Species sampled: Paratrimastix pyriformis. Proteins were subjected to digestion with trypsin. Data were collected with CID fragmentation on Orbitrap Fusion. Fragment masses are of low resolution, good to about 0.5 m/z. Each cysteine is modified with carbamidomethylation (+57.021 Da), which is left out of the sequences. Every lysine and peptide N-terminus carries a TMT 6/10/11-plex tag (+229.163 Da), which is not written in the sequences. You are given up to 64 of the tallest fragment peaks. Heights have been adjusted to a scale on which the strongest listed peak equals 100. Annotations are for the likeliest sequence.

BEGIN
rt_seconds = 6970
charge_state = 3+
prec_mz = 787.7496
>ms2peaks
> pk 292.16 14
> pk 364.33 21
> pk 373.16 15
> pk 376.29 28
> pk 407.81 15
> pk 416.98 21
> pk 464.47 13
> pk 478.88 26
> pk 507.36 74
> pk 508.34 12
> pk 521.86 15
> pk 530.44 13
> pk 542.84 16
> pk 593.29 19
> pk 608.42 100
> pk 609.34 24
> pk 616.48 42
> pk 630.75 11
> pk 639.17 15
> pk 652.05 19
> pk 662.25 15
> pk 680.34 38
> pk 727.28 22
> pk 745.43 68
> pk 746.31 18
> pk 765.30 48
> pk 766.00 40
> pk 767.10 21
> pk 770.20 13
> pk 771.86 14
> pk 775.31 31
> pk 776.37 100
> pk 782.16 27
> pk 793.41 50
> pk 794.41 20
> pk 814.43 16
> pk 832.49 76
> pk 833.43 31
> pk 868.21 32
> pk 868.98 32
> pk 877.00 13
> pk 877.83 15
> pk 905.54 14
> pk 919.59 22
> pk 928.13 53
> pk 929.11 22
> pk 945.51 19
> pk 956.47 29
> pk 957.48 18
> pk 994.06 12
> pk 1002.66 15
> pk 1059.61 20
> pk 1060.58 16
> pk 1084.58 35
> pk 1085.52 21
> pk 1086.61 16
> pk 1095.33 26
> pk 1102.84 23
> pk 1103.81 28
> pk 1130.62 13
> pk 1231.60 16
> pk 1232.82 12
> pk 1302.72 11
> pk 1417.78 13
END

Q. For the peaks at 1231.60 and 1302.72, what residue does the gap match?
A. Subtraction gives 71.12, which matches the residue mass of alanine (A) (71.04).

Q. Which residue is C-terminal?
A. Lysine, symbol K.

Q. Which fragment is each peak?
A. y1 +K = 376.29, y2 +M = 507.36, y3 +T = 608.42, y4 +H = 745.43, y5 +S = 832.49, y5²⁺ = 416.98, y6 +L = 945.51, y7 +N = 1059.61, y7²⁺ = 530.44, y8 +A = 1130.62, b3 +EYA = 593.29, b4 +S = 680.34, b5 +I = 793.41, b6 +Y = 956.47, b7 +Q = 1084.58, b8 +F = 1231.60, b8²⁺ = 616.48, b9 +A = 1302.72, b9²⁺ = 652.05, b11²⁺ +NL = 765.30, b14²⁺ +SHT = 928.13, y5-H2O = 814.43, y2 iso1 = 508.34, y3 iso1 = 609.34, y4 iso1 = 746.31, b5 iso1 = 794.41, y5 iso1 = 833.43, b6 iso1 = 957.48, y7 iso1 = 1060.58, b7 iso1 = 1085.52

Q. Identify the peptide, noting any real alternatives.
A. EYASIYQFANLSHTMK
Probability: 0.99

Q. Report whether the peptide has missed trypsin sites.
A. Zero.

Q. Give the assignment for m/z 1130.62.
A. m/z 1130.62 represents y8, namely the last 8 residues (ANLSHTMK), charge 1+.

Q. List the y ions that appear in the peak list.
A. y1, y2, y3, y4, y5, y6, y7 and y8.